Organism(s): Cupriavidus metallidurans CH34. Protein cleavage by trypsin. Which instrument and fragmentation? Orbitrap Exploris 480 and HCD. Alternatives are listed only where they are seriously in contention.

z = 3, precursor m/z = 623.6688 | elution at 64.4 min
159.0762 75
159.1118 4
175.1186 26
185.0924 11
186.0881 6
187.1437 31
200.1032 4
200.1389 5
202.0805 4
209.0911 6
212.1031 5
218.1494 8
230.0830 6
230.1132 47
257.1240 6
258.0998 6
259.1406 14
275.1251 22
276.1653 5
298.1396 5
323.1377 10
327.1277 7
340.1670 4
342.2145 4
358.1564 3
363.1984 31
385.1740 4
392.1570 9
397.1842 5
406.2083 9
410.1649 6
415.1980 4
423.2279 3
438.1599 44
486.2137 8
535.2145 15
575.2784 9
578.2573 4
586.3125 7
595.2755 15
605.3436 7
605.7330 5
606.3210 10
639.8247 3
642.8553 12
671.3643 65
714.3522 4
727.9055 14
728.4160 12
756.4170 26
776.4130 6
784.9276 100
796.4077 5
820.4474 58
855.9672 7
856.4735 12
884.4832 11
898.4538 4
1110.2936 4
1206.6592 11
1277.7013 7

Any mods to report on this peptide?
No modifications to list.

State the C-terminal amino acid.
Arginine, i.e. R.

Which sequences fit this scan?
TGAAGGIGLQQLARPDSTR
How sure: 99%

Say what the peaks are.
159.0762  b2
175.1186  y1
186.0881  internal AGG
200.1032  internal GAA
212.1031  b3-H2O
230.1132  b3
257.1240  internal QQ
259.1406  y2-NH3
276.1653  y2
363.1984  y3
397.1842  b6-H2O
415.1980  b6
575.2784  y5
586.3125  y10 2+
642.8553  y11 2+
671.3643  y12 2+
714.3522  y6-NH3
727.9055  y13 2+
756.4170  y14 2+
776.4130  y15-NH3 2+
784.9276  y15 2+
820.4474  y16 2+
855.9672  y17 2+
856.4735  y17 2+ isotope
884.4832  y18 2+
1277.7013  b14-NH3

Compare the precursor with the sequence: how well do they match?
Calculated m/z: 623.6694; error: -1.0 ppm.

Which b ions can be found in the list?
b2, b3 and b6.

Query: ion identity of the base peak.
The signal at m/z 784.9276 is annotated y15 2+: the last 15 residues (GGIGLQQLARPDSTR), charge 2+.

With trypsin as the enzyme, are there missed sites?
No missed sites.